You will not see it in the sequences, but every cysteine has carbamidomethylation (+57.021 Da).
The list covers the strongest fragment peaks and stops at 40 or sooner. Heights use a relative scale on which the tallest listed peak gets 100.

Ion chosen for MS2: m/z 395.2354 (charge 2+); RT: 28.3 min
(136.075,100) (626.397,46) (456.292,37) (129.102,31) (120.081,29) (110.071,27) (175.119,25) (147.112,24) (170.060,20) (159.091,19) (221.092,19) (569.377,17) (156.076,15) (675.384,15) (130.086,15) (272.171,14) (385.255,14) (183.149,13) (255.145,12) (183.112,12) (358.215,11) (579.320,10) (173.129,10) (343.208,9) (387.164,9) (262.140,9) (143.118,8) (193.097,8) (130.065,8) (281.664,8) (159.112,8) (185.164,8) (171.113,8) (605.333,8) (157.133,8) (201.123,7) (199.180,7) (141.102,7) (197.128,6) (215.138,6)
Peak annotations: 175.119 (y1), 272.171 (y2), 385.255 (y3), 456.292 (y4), 569.377 (y5), 626.397 (y6), 221.092 (b2), 255.145 (y2-NH3), 193.097 (a2), 143.118 (int(GL-CO)), 171.113 (int(GL)), 136.075 (immonium Y)
Match: YGLALPR
Confidence: 99%
Modifications: none
Monoisotopic mass: 788.4545 Da
Matched intensity: 46%
Bond coverage: 6 of 6
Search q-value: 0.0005
Residues the ladder does not order: none

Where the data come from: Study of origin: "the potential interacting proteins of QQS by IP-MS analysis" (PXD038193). Derived from Arabidopsis thaliana. Conditions of this sample: material: anthers; time: flower stage 12-15; genotype: QQS overexpression (35S:QQS-Flag); extract: anti-FLAG immunoprecipitation. enzyme=trypsin. MS/MS on LTQ, fragmentation by HCD.